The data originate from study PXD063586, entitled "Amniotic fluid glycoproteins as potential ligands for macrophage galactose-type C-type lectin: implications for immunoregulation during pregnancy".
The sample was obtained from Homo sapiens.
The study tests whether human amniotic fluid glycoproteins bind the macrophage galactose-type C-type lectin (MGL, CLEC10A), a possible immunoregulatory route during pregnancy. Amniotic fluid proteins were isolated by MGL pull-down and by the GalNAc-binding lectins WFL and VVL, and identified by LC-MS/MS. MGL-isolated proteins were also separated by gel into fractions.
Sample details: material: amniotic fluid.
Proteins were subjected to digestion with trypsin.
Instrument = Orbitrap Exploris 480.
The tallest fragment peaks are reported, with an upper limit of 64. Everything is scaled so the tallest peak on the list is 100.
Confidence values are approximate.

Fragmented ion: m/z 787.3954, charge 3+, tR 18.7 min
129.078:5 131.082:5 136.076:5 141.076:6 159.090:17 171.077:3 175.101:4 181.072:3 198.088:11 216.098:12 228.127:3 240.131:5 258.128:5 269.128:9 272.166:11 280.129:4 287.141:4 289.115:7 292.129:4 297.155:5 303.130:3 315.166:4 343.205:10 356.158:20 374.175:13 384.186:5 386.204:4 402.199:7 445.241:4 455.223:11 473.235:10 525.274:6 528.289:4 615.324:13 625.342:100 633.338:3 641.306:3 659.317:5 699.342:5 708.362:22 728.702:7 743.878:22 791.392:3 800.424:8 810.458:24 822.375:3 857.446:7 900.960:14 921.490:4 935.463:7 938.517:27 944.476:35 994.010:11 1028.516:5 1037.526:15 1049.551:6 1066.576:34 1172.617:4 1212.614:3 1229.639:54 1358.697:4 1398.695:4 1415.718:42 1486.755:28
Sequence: ASQSVSSNLAWYQQK(cam)PGQAPR (high, 90%)
Mods: carbamidomethylation on K15
Calculated monoisotopic mass: 2359.1669 Da
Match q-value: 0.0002
Measured neutral mass: 2359.164 Da
Stretches of unproven order: A1-Q3, G17-Q18, A19-R21
Marked peaks:
131.082	a2
136.076	imm. Y
159.090	imm. W
198.088	int SQ-H2O
216.098	int SQ
269.128	b3-H2O
289.115	int SSN
292.129	int YQ
297.155	int QAP
303.130	int SQS
315.166	int QSV
343.205	y3
356.158	b4-H2O
386.204	int SNLA
402.199	int SQSV
445.241	a5
455.223	b5-H2O
473.235	b5
525.274	y9-NH3++
528.289	y5
615.324	y10++
625.342	y6
708.362	y11++
743.878	y12++
800.424	y13++
810.458	y7
857.446	y14++
900.960	y15++
921.490	y8-NH3
935.463	y16-H2O++
938.517	y8
944.476	y16++
994.010	y17++
1028.516	y18-H2O++
1037.526	y18++
1049.551	y9-NH3
1066.576	y9
1212.614	y10-NH3
1229.639	y10
1398.695	y11-NH3
1415.718	y11
1486.755	y12